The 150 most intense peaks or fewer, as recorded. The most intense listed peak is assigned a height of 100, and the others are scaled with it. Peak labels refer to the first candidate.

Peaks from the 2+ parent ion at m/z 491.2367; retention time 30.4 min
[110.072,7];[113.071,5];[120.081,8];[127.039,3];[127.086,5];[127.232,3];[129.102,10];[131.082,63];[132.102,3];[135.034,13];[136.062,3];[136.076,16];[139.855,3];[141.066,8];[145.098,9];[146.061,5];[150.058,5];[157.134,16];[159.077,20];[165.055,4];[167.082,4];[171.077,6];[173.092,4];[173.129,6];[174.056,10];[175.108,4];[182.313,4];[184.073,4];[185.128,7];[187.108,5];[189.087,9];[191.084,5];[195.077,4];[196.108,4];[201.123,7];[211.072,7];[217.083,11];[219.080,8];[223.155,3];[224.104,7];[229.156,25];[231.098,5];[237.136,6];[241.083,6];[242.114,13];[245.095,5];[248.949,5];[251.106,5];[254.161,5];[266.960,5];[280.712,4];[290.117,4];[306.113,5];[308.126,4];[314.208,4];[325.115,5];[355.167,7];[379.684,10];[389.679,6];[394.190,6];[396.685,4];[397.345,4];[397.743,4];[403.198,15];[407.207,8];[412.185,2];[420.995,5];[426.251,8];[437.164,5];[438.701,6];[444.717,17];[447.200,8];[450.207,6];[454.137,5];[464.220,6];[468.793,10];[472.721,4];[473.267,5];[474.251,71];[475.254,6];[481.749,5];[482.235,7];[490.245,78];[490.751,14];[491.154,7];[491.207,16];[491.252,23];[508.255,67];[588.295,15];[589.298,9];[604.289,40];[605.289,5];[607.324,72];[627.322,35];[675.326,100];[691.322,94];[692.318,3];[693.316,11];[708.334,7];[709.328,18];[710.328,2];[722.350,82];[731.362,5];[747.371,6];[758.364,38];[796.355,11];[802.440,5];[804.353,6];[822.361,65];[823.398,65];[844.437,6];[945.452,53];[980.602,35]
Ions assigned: a_2 131.082 | b_2-H2O 141.066 | y_1 150.058 | b_2 159.077 | b_3-H2O 242.114 | y_2 251.106 | y_7-H2O++ 403.198 | y_3 407.207 | precursor-H2O++ 482.235 | y_4-H2O 490.245 | y_4 508.255 | y_5 607.324 | y_6 722.350 | b_7 731.362 | y_7 823.398
Best match: GTTDVTRTM
Confidence: 99%
Molecular formula: C38H68N12O16S
Calculated monoisotopic mass: 980.4597 Da
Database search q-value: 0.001
Protein: Xaa-Pro aminopeptidase 1 (XPNPEP1, Q9NQW7)
Organism: Homo sapiens

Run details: Derived from Homo sapiens. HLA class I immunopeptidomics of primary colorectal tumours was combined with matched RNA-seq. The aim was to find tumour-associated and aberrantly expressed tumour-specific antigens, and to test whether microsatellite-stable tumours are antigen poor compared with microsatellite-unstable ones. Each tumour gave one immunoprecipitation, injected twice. The peptides were not produced by a protease digestion step. Which instrument? Orbitrap Ascend.